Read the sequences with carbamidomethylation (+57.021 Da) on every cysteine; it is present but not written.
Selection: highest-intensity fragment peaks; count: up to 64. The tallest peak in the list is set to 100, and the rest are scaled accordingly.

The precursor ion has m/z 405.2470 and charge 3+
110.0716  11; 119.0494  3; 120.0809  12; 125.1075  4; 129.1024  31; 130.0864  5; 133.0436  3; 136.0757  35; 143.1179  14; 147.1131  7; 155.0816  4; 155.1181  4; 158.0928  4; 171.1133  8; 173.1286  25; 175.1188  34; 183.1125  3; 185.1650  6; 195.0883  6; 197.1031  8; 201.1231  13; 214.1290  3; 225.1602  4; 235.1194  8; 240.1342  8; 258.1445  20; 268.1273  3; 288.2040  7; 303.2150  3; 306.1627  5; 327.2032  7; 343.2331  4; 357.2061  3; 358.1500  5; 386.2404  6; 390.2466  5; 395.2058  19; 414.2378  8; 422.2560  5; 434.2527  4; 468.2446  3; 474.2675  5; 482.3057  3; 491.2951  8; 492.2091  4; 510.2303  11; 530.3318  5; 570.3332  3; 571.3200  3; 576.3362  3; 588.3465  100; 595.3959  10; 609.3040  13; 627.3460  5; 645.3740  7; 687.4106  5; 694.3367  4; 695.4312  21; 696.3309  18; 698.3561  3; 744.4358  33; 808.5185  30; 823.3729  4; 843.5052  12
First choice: LSGIVGVPTSKR
Probability: 0.99
Modifications: none; Calculated monoisotopic mass: 1212.7190 Da; Intensity explained: 48%; Backbone bonds with an ion: 10 of 11; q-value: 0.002; Protein: ribose-5-phosphate isomerase (LOC100840549, I1H368); Protein positions: 93-104; Species: Brachypodium distachyon
Annotation:
y1 175.1188
y2 303.2150
y3 390.2466
y4 491.2951
y5 588.3465
y6 687.4106
y7 744.4358
y8 843.5052
y8 2+ 422.2560
b2 201.1231
b3 258.1445
y1-NH3 158.0928
y4-NH3 474.2675
y5-H2O 570.3332
y5-NH3 571.3200
b2-H2O 183.1125
b3-H2O 240.1342
a2 173.1286
int(GI-CO) 143.1179
int(GI) 171.1133
int(GIVG) 327.2032
int(PTSK) 414.2378

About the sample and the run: The sample was prepared from Brachypodium distachyon. Experimental condition: material: leaf; health: healthy; extract: co-immunoprecipitation eluate, in-gel trypsin digest. Peptides were generated by digestion with trypsin. Acquired on Q Exactive HF. Where isotope peaks gave a fragment's charge, it was converted to its singly charged m/z.